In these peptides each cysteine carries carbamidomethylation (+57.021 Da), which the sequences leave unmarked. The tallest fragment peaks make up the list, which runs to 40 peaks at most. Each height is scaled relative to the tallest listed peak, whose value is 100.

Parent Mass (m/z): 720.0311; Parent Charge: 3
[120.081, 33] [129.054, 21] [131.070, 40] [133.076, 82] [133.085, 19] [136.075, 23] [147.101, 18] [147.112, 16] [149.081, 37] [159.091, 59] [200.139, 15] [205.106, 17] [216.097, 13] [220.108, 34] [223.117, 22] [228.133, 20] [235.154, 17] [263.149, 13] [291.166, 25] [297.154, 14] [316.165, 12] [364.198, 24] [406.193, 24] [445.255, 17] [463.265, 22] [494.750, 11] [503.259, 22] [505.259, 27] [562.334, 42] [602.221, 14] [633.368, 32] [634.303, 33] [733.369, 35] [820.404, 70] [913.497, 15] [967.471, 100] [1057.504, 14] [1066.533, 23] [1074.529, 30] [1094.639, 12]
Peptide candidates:
#1 [+26.0157]-VHTVVASNNGSVFSVEVDGSK: 90%
PTMs: an acetaldehyde adduct on the N-terminus; Monoisotopic mass: 2157.0702 Da; Precursor mass error: +0.6 ppm; Intensity explained: 55%; Bonds covered: 15 of 20; Neutral mass: 2157.071 Da
Fragment ions:
y1: 147.112
y3: 291.166
y4: 406.193
y5: 505.259
y6: 634.303
y7: 733.369
y8: 820.404
y9: 967.471
y10: 1066.533
b2: 263.149
b3: 364.198
b4: 463.265
b5: 562.334
b6: 633.368
b10 2+: 503.259
b4-H2O: 445.255
b10-NH3 2+: 494.750
b11-H2O: 1074.529
a2: 235.154
imm. F: 120.081

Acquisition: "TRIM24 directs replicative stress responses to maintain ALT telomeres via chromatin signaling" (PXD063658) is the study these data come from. Source organism: Homo sapiens. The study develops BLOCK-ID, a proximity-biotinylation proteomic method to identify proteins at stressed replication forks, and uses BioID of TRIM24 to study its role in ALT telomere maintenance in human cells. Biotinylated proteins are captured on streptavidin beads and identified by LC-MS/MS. Conditions of this sample: material: cells; extract: streptavidin pull-down of biotinylated proteins. Digested with trypsin. Spectra were acquired by HCD fragmentation; the instrument was Orbitrap Fusion Lumos.